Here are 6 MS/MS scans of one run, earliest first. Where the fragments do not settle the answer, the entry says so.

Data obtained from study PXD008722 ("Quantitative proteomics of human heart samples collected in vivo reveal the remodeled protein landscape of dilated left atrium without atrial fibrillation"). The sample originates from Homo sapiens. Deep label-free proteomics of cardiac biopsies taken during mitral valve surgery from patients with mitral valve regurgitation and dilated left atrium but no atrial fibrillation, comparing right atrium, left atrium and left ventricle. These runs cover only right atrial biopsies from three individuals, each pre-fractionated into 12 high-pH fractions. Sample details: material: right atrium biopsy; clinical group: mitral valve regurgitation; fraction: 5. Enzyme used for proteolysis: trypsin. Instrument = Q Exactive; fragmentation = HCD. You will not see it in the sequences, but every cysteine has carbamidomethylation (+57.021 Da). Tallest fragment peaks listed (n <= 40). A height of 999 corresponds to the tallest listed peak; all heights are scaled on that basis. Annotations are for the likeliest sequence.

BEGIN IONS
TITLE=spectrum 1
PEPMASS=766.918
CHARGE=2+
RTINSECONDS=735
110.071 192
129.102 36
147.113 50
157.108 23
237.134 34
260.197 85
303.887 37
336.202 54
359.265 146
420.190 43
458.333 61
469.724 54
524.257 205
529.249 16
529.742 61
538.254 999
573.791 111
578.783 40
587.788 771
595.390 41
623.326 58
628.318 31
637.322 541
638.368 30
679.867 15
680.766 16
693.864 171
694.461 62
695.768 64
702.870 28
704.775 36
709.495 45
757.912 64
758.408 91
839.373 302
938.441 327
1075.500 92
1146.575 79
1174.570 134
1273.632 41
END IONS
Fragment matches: 110.07 is imm(H) | 129.10 is y_1-H2O+ | 147.11 is y_1+ | 237.13 is internal VH | 260.20 is y_2+ | 336.20 is internal VHV | 359.27 is y_3+ | 420.19 is b_7++ | 458.33 is y_4+ | 469.72 is b_8++ | 529.25 is b_9-H2O++ | 529.74 is b_9-NH3++ | 538.25 is b_9++ | 578.78 is b_10-H2O++ | 587.79 is b_10++ | 595.39 is y_5+ | 628.32 is b_11-H2O++ | 637.32 is b_11++ | 679.87 is y_12-H2O++ | 693.86 is b_12++ | 694.46 is y_6+ | 757.91 is prec-H2O++ | 758.41 is prec-NH3++ | 839.37 is b_7+ | 938.44 is b_8+ | 1075.50 is b_9+ | 1146.58 is a_10+ | 1174.57 is b_10+ | 1273.63 is b_11+
Peptide call: RQHSSQDVHVVLK
Confidence in the match: near certain
Not ruled out: none
Modified residues: none; Intensity explained: 88%; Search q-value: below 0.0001; Protein match: NSFL1 cofactor p47 (NSFL1C, Q9UNZ2); Measured neutral mass: 1531.821 Da

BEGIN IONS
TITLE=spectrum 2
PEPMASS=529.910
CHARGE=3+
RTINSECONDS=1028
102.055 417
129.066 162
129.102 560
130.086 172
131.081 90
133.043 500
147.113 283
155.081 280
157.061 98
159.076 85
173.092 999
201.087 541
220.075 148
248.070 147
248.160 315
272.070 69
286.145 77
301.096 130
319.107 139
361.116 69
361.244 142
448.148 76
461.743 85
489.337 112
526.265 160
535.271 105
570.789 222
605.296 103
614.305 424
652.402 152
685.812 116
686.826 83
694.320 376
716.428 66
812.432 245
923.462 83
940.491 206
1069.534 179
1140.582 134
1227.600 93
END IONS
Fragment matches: 102.06 is imm(E) | 129.10 is y_1-H2O+ | 130.09 is y_1-NH3+ | 131.08 is internal SA-CO | 133.04 is imm(C(cam)) | 147.11 is y_1+ | 159.08 is internal SA | 173.09 is a_2+ | 201.09 is b_2+ | 220.08 is internal CS-CO | 248.07 is internal CS | 248.16 is y_2+ | 301.10 is internal CSA-H2O | 319.11 is internal CSA | 361.12 is b_3+ | 361.24 is y_3+ | 448.15 is b_4+ | 461.74 is y_7-H2O++ | 489.34 is y_4+ | 526.27 is y_8-H2O++ | 535.27 is y_8++ | 570.79 is y_9++ | 605.30 is y_10-H2O++ | 614.31 is y_10++ | 652.40 is y_5+ | 685.81 is y_11-NH3++ | 694.32 is y_11++ | 812.43 is y_6+ | 923.46 is y_7-NH3+ | 940.49 is y_7+ | 1069.53 is y_8+ | 1227.60 is y_10+
Peptide call: AECSAEQCYKITK
Confidence in the match: near certain
Not ruled out: none
Modified residues: only the fixed ones; Intensity explained: 89%; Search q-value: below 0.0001; Protein match: NADP-dependent malic enzyme (ME1, P48163); Measured neutral mass: 1586.708 Da

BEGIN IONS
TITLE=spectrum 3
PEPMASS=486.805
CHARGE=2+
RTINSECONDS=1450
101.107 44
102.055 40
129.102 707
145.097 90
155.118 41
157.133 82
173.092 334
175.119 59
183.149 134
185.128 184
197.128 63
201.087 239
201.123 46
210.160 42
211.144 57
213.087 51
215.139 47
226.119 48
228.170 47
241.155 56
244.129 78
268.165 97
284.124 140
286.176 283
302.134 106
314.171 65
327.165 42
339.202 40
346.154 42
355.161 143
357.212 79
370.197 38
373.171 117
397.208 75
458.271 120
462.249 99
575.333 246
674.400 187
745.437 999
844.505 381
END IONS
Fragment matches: 101.11 is a_1+ | 175.12 is y_1+ | 210.16 is b_2-H2O+ | 211.14 is b_2-NH3+ | 228.17 is b_2+ | 346.15 is y_3-NH3+ | 462.25 is y_4+ | 575.33 is y_5+ | 674.40 is y_6+ | 745.44 is y_7+ | 844.51 is y_8+
Peptide call: KVAVLVMGR
Confidence in the match: near certain
Not ruled out: none
Modified residues: none; Intensity explained: 38%; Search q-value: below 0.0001; Protein match: GDH/6PGL endoplasmic bifunctional protein (H6PD, O95479); Measured neutral mass: 971.595 Da

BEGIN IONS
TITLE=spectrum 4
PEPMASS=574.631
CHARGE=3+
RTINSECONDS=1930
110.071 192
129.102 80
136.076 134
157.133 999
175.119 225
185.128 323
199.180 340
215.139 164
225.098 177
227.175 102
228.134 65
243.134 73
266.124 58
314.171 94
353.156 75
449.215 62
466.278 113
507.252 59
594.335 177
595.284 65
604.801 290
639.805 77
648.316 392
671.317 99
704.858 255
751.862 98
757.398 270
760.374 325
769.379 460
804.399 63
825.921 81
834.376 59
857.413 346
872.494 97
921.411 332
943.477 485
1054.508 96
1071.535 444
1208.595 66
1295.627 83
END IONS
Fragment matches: 110.07 is imm(H) | 136.08 is imm(Y) | 157.13 is a_2+ | 175.12 is y_1+ | 185.13 is b_2+ | 215.14 is internal LE-CO | 225.10 is internal SH | 243.13 is internal LE | 266.12 is internal HQ | 314.17 is b_3+ | 353.16 is internal SHQ | 466.28 is y_3+ | 594.34 is y_4+ | 604.80 is y_8++ | 639.81 is y_9-NH3++ | 648.32 is y_9++ | 704.86 is y_10++ | 757.40 is y_5+ | 760.37 is y_11-H2O++ | 769.38 is y_11++ | 825.92 is y_12++ | 943.48 is y_6+ | 1054.51 is y_7-NH3+ | 1071.54 is y_7+ | 1208.60 is y_8+ | 1295.63 is y_9+
Peptide call: ALEISHQWYQYKR
Confidence in the match: near certain
Not ruled out: none
Modified residues: none; Intensity explained: 77%; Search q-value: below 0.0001; Protein match: Dystrophin (DMD, P11532); Measured neutral mass: 1720.871 Da

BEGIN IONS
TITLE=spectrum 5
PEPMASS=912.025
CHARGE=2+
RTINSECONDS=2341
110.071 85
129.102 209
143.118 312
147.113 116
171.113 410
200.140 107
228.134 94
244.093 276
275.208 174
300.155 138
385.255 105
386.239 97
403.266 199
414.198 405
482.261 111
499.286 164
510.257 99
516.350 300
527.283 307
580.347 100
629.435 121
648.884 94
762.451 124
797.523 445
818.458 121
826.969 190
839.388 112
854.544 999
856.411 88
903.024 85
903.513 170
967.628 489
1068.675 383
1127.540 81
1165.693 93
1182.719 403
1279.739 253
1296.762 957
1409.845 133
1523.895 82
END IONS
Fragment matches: 129.10 is y_1-H2O+ | 143.12 is a_2+ | 147.11 is y_1+ | 171.11 is b_2+ | 200.14 is internal NI-CO | 228.13 is internal NI | 244.09 is internal EN | 275.21 is y_2+ | 300.16 is b_3+ | 385.26 is y_3-H2O+ | 386.24 is y_3-NH3+ | 403.27 is y_3+ | 414.20 is b_4+ | 499.29 is a_5+ | 510.26 is b_5-NH3+ | 516.35 is y_4+ | 527.28 is b_5+ | 629.44 is y_5+ | 648.88 is y_12++ | 762.45 is y_14++ | 797.52 is y_7+ | 818.46 is y_15-NH3++ | 826.97 is y_15++ | 839.39 is b_8-NH3+ | 854.54 is y_8+ | 856.41 is b_8+ | 903.02 is prec-H2O++ | 903.51 is prec-NH3++ | 967.63 is y_9+ | 1068.68 is y_10+ | 1165.69 is y_11-NH3+ | 1182.72 is y_11+ | 1279.74 is y_12-NH3+ | 1296.76 is y_12+ | 1409.85 is y_13+ | 1523.90 is y_14+
Peptide call: AVENINNTLGPALLQKK
Confidence in the match: near certain
Not ruled out: none
Modified residues: none; Intensity explained: 96%; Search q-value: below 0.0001; Protein match: Beta-enolase (ENO3, P13929); Measured neutral mass: 1822.035 Da

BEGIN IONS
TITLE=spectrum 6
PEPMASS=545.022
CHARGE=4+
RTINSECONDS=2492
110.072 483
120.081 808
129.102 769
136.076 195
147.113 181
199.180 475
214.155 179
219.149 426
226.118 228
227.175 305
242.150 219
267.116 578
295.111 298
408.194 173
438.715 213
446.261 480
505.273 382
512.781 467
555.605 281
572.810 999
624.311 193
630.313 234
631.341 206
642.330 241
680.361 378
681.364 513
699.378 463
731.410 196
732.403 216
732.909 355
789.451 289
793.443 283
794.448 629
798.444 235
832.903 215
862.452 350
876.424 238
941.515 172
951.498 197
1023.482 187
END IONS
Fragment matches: 110.07 is imm(H) | 120.08 is imm(F) | 136.08 is imm(Y) | 505.27 is y_5+ | 555.61 is y_15+++ | 624.31 is y_6-H2O+ | 642.33 is y_6+ | 832.90 is y_15++
Peptide call: DGVQLGPSDKYDFLHTAGTR
Confidence in the match: toss-up
Not ruled out: none
Measured neutral mass: 2176.059 Da
Likely interfering peptide: M[+15.9949]FLSFPTTK, charge 2, m/z 544.28; its peaks: 147.11 is y_1+ | 295.11 is b_2+ | 408.19 is b_3+ | 446.26 is y_4+ | 680.36 is y_6+ | 793.44 is y_7+